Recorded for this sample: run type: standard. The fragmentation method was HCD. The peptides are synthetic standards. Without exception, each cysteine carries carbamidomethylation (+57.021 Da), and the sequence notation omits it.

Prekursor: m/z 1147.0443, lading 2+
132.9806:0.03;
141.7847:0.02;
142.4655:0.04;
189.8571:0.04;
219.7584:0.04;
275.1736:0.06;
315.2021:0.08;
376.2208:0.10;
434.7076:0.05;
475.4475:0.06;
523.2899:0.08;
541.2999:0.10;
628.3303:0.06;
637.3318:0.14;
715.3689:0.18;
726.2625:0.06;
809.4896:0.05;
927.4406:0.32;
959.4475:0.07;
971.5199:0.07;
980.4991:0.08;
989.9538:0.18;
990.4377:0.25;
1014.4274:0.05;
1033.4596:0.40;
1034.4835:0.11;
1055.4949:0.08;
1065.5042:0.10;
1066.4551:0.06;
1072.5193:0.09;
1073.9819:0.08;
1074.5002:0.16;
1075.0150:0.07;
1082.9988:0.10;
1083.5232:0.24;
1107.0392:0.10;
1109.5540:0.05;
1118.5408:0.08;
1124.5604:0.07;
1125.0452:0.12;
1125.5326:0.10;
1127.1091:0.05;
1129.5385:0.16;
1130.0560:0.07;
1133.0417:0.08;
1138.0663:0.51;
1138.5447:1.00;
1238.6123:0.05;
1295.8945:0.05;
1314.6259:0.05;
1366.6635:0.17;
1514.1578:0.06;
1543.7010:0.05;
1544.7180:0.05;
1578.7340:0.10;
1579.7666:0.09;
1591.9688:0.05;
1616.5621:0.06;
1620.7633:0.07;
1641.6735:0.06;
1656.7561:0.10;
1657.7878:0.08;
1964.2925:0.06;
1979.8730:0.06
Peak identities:
275.1736,y(2)
315.2021,b(3)
376.2208,y(3)
523.2899,y(4)
541.2999,b(5)
628.3303,b(6)
637.3318,y(5)
715.3689,b(7)
927.4406,b(9)
959.4475,b(17)²⁺
980.4991,y(8)
989.9538,y(17)²⁺
1033.4596,y(18)²⁺
1055.4949,b(10)
1073.9819,b(19)²⁺
1074.5002,y(19)-NH3²⁺
1082.9988,y(19)²⁺
1109.5540,y(9)
1138.5447,prec-NH3²⁺
1238.6123,y(10)
1366.6635,y(11)
1543.7010,b(14)
1578.7340,y(13)
1656.7561,b(15)
Top hit: KVSPESSPDQEETEINFTQK 0.99
PTMs: none; Matched intensity: 52%; Bonds covered: 16 of 19; Neutral mass: 2292.074 Da